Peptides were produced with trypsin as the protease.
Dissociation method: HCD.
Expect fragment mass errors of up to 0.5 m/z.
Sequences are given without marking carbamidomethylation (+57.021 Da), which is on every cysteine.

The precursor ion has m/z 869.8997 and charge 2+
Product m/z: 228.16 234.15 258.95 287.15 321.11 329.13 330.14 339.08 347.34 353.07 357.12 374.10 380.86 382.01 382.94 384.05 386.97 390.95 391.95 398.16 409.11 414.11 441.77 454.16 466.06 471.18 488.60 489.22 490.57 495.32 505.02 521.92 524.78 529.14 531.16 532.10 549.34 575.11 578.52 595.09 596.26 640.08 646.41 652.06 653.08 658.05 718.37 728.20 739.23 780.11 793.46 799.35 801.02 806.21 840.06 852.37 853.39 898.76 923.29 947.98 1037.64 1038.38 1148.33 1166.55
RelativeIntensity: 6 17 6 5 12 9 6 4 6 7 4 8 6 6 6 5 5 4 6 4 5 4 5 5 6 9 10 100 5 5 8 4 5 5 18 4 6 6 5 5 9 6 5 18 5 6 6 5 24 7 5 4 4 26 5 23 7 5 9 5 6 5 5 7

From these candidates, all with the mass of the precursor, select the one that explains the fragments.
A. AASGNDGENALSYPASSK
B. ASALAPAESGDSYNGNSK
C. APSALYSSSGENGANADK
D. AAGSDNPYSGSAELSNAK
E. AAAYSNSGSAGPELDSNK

AASGNDGENALSYPASSK, labeled A.

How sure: 99%
Fragment ions: 234.15 = y2, 287.15 = b4, 321.11 = y3, 374.10 = y4-H2O, 471.18 = y5-H2O, 489.22 = y5, 652.06 = y6, 653.08 = y6 13C, 739.23 = y7, 852.37 = y8, 853.39 = y8 13C, 923.29 = y9, 1166.55 = y11